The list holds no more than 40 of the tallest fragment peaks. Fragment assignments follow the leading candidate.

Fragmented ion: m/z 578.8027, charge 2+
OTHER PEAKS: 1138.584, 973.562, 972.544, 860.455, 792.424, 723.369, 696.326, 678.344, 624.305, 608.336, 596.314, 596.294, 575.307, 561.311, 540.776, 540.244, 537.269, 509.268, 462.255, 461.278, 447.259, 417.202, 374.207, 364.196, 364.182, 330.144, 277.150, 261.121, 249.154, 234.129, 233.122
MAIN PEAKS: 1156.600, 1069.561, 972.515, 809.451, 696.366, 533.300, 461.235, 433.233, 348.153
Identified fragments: 533.30 (y5) | 696.37 (y6) | 809.45 (y7) | 972.52 (y8) | 1069.56 (y9) | 348.15 (b3) | 461.24 (b4) | 624.31 (b5) | 723.37 (b6) | 417.20 (y4-NH3) | 678.34 (y6-H2O) | 792.42 (y7-NH3) | 330.14 (b3-H2O) | 1156.60 (parent) | 261.12 (internal-PY) | 374.21 (internal-PYL) | 447.26 (internal-LYVA) | 537.27 (internal-PYLY)
Candidate sequences:
1. SPYLYVATSR, 0.99
Mods: none
Explained intensity: 80%
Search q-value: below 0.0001
Source protein: Autotransporter protein (CCNA_00290, A0A0H3C5K7)
Position in protein: 699-708
Neutral mass: 1155.591 Da
Termini: one end was not made by the enzyme
Stretches of unproven order: A7-R10

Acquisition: Organism(s): Caulobacter vibrioides NA1000. Sample conditions: strain: NA1000; medium: PYE. Proteins were cut into peptides with trypsin. Note that the instrument was timsTOF Pro.